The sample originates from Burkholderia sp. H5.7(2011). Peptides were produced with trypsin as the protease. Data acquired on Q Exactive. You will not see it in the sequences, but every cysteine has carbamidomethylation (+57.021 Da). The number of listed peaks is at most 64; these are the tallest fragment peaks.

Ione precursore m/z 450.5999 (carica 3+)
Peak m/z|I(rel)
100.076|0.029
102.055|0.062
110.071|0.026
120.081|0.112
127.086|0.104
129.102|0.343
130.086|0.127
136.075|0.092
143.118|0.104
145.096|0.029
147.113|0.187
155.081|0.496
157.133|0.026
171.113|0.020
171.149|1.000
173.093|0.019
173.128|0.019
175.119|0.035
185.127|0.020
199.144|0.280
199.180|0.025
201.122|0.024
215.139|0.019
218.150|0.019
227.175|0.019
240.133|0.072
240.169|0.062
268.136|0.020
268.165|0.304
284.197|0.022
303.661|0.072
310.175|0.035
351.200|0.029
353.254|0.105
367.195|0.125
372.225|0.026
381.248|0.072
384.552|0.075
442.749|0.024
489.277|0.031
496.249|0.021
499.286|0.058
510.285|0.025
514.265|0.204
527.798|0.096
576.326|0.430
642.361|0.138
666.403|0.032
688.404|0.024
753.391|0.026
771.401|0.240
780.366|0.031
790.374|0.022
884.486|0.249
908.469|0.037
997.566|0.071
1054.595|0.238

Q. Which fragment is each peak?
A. {"147.113": "y1+", "310.175": "y2+", "367.195": "y3+", "514.265": "y4+", "642.361": "y5+", "771.401": "y6+", "884.486": "y7+", "442.749": "y7++", "997.566": "y8+", "499.286": "y8++", "1054.595": "y9+", "527.798": "y9++", "576.326": "y10++", "384.552": "y10+++", "199.144": "b2+", "129.102": "y1-H2O+", "130.086": "y1-NH3+", "753.391": "y6-H2O+", "171.149": "a2+", "127.086": "int. PG-CO", "143.118": "int. GL-CO", "155.081": "int. PG", "171.113": "int. GL", "199.180": "int. LI-CO", "227.175": "int. LI", "268.165": "int. PGL", "284.197": "int. GLI", "381.248": "int. PGLI", "102.055": "imm. E", "120.081": "imm. F", "136.075": "imm. Y"}

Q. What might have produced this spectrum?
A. VVPGLIEKFGYK, 99%